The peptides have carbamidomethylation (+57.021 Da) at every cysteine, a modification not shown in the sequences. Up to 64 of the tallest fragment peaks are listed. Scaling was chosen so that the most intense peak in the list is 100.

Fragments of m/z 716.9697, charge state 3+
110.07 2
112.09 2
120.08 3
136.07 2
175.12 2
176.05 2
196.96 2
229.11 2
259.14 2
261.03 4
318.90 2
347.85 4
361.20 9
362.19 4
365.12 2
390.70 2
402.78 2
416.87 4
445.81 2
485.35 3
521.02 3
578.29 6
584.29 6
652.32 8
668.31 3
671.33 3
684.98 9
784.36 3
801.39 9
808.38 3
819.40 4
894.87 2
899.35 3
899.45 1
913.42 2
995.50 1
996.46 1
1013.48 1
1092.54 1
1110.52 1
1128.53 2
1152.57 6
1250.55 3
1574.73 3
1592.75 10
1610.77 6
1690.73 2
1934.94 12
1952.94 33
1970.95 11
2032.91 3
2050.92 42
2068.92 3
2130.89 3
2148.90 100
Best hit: FGRPGS[Phospho]SHSTRPGS[Phospho]SQSTR
Confidence in the match: long shot, 35%
Could also be: FGRPGSSHST[Phospho]RPGS[Phospho]SQSTR (long shot, 25%); FGRPGSS[Phospho]HSTRPGS[Phospho]SQSTR (long shot, 15%); FGRPGSSHS[Phospho]TRPGS[Phospho]SQSTR (long shot, 5%)
These differ only in where the modification sits.
Peak identities, taking the likeliest candidate: 2148.90 -> p | 801.39 -> y(8)-H3PO4 | 361.20 -> b(3) | 1152.57 -> b(11)-H3PO4 | 584.29 -> b(6)-H3PO4 | 578.29 -> y(5) | 899.35 -> y(8) | 120.08 -> imm(F) | 671.33 -> b(7)-H3PO4 | 1250.55 -> b(11) | 808.38 -> b(8)-H3PO4 | 175.12 -> y(1) | 259.14 -> y(2)-NH3 | 110.07 -> imm(H) | 894.87 -> y(16)^2+ | 1690.73 -> y(16)-H3PO4 | 112.09 -> imm(R-NH3) | 996.46 -> b(10)-H3PO4

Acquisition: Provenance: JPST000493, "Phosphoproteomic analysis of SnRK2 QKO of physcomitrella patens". Digestion was done with trypsin. Instrument | TripleTOF 5600.